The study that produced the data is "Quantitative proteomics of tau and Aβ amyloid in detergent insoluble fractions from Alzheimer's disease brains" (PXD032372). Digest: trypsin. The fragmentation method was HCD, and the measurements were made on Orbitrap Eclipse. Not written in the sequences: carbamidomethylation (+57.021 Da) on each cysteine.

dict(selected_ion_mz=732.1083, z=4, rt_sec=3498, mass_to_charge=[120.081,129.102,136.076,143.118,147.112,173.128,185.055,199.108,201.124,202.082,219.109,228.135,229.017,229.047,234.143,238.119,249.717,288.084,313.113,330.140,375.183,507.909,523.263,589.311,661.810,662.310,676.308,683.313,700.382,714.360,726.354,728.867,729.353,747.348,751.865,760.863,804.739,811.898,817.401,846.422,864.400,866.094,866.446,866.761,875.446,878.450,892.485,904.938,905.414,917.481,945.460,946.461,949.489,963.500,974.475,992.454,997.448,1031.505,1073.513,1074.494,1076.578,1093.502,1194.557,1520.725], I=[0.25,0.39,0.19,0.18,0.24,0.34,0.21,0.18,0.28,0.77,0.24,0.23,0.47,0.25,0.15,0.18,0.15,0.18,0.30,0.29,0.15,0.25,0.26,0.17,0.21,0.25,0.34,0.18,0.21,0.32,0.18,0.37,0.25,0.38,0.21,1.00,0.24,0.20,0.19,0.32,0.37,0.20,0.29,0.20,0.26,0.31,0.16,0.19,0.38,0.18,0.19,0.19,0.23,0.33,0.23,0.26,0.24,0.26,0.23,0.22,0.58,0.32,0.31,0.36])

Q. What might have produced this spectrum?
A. SNQPSPAVHSSTVIPTGAYGQVAHSM(ox)ASK (prob. 0.99)

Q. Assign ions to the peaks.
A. 129.102 is y1-H2O, 136.076 is immonium Y, 147.112 is y1, 185.055 is b2-NH3, 202.082 is b2, 234.143 is y2, 313.113 is b3-NH3, 330.140 is b3, 589.311 is int. PSPAVH, 661.810 is y13²⁺, 662.310 is y13²⁺ isotope, 676.308 is y6, 728.867 is y15-CH4SO²⁺, 747.348 is y7, 751.865 is y15-H2O²⁺, 760.863 is y15²⁺, 804.739 is y24³⁺, 817.401 is y16²⁺, 846.422 is y8, 866.094 is y26³⁺, 866.446 is b18²⁺, 974.475 is y9, 1031.505 is y10, 1074.494 is b11-H2O, 1194.557 is y11, 1520.725 is y15

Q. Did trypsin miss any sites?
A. It has none.

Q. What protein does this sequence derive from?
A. Protein TANC2 (TANC2, Q9HCD6), residues 1615 to 1643.